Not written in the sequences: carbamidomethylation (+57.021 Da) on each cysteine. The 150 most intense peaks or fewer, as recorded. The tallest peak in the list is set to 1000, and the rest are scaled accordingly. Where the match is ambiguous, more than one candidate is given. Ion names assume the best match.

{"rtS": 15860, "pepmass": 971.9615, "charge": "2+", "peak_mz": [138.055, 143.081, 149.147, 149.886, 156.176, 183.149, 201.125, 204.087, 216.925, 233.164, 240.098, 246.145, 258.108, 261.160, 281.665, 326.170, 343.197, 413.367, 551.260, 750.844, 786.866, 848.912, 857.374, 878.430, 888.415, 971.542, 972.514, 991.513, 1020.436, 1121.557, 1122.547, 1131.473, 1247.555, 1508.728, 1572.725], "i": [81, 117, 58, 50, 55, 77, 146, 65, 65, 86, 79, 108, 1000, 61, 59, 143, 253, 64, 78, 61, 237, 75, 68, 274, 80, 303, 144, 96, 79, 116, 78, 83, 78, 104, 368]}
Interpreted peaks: y7 857.374, y8 1020.436, y10 1247.555, y13 1572.725, y13^2 786.866, b2 143.081, b3 258.108, y9-NH3 1131.473, y13-CH4SO 1508.728, b3-H2O 240.098, int DIP 326.170
Proposed sequence: AADIPLDVQYGDLDYM[Oxidation]K, probability 90%
Mods: oxidation on M16; Chemical formula: C86H131N19O30S; Monoisotopic mass: 1941.9030 Da; Matched intensity: 48%; Bonds covered: 6 of 16; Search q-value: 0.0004; Precursor neutral mass: 1941.908 Da; Order not shown by the fragments: P5-D7, V8-Q9, G11-K17

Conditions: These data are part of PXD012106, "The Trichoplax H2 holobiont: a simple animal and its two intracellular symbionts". The sample analysed here came from Trichoplax sp. H2. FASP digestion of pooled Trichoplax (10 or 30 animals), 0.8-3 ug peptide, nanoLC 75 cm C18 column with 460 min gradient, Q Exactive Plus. Recorded for this sample: material: whole animals. The enzyme used for digestion was trypsin. Precursors were fragmented using HCD.